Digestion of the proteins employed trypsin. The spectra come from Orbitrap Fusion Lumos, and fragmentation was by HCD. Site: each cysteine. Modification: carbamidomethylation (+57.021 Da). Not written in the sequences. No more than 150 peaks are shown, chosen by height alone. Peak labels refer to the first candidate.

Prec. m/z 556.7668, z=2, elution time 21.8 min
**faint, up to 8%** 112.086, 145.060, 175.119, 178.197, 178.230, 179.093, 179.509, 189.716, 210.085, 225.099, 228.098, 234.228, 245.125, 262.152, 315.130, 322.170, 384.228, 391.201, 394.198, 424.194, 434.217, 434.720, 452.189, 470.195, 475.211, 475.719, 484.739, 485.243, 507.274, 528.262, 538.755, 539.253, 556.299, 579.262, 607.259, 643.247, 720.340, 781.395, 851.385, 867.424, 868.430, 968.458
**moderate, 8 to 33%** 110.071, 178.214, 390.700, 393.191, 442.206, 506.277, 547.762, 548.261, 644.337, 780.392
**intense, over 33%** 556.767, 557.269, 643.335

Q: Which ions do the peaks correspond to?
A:
175.12 y1+ +R
262.15 y2+ +S
393.19 y3+ +M
506.28 y4+ +L
643.34 y5+ +H
322.17 y5++
780.39 y6+ +H
390.70 y6++
867.42 y7+ +S
434.22 y7++
968.46 y8+ +T
484.74 y8++
528.26 y9++ +S
145.06 b2+ +GS
470.20 b5+ +TSH
607.26 b6+ +H
720.34 b7+ +L
851.39 b8+ +M
245.13 y2-NH3+
228.10 b3-H2O+
315.13 b4-H2O+
452.19 b5-H2O+
442.21 a5+
579.26 a6+
547.76 precursor-H2O++
556.77 precursor++
225.10 int SH
110.07 immonium H
112.09 immonium R-NH3
391.20 y6++ iso1
394.20 y3+ iso1
434.72 y7++ iso1
485.24 y8++ iso1
548.26 precursor-H2O++ iso1
557.27 precursor++ iso1
644.34 y5+ iso1
781.40 y6+ iso1
868.43 y7+ iso1

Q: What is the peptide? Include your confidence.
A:
* GSTSHHLMSR - high, 99%

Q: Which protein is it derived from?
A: Apolipoprotein B-100 (APOB, F7CEU1), residues 1944 to 1953; number of other genes with the same peptide: 1.

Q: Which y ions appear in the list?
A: y1, y2, y3, y4, y5, y6, y7, y8 and y9.

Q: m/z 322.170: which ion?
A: m/z 322.170 corresponds to y5++, i.e. the last 5 residues (HLMSR), charge 2+.